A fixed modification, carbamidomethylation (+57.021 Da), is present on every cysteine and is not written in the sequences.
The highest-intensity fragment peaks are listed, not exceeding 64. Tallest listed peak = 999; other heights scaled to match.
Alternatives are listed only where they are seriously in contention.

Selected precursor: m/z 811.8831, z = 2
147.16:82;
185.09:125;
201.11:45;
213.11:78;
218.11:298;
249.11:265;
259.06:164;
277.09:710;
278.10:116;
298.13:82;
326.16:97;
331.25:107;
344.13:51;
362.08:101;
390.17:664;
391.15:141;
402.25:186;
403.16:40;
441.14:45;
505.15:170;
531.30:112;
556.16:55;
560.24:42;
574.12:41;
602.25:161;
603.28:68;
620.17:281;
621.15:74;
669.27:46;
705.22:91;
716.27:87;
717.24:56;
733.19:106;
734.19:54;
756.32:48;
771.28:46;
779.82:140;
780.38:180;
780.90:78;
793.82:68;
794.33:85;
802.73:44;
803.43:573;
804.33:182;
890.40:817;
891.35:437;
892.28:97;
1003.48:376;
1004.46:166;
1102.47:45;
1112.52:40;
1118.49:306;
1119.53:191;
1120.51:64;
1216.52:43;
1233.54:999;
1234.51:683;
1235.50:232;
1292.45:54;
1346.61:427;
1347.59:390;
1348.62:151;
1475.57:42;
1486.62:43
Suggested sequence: M(+15.99)EIDDLSSNAEAIAK
Posterior probability: 0.99
Precursor mass error: +0.7 ppm; Explained intensity: 75%; Bond coverage: 12 of 14; Protein: Myosin-8 (Myh8, P13542); Organism: Mus musculus; Precursor neutral mass: 1621.752 Da
Assignments:
147.16:82 "y1";
185.09:125 "?";
201.11:45 "y2-NH3";
213.11:78 "?";
218.11:298 "y2";
249.11:265 "a2";
259.06:164 "b2-H2O";
277.09:710 "b2";
278.10:116 "?";
298.13:82 "?";
326.16:97 "?";
331.25:107 "y3";
344.13:51 "?";
362.08:101 "a3";
390.17:664 "b3";
391.15:141 "b3 iso1";
402.25:186 "y4";
403.16:40 "y4 iso1";
441.14:45 "?";
505.15:170 "b4";
531.30:112 "y5";
556.16:55 "?";
560.24:42 "y11++";
574.12:41 "?";
602.25:161 "y6 or b5-H2O";
603.28:68 "?";
620.17:281 "b5";
621.15:74 "b5 iso1";
669.27:46 "?";
705.22:91 "a6";
716.27:87 "y7";
717.24:56 "?";
733.19:106 "b6";
734.19:54 "b6 iso1";
756.32:48 "?";
771.28:46 "?";
779.82:140 "?";
780.38:180 "?";
780.90:78 "?";
793.82:68 "?";
794.33:85 "?";
802.73:44 "?";
803.43:573 "?";
804.33:182 "?";
890.40:817 "y9";
891.35:437 "y9 iso1";
892.28:97 "?";
1003.48:376 "y10";
1004.46:166 "y10 iso1";
1102.47:45 "?";
1112.52:40 "?";
1118.49:306 "y11";
1119.53:191 "y11 iso1";
1120.51:64 "?";
1216.52:43 "y12-NH3";
1233.54:999 "y12";
1234.51:683 "y12 iso1";
1235.50:232 "?";
1292.45:54 "b12";
1346.61:427 "y13";
1347.59:390 "y13 iso1";
1348.62:151 "?";
1475.57:42 "y14";
1486.62:43 "?"

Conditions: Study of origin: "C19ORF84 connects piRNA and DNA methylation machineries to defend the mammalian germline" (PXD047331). Taxon: Mus musculus. Proteolysis: trypsin. Peptides were fragmented with HCD and the spectra were recorded on Orbitrap Fusion Lumos. Fragment tolerance: 0.5 m/z.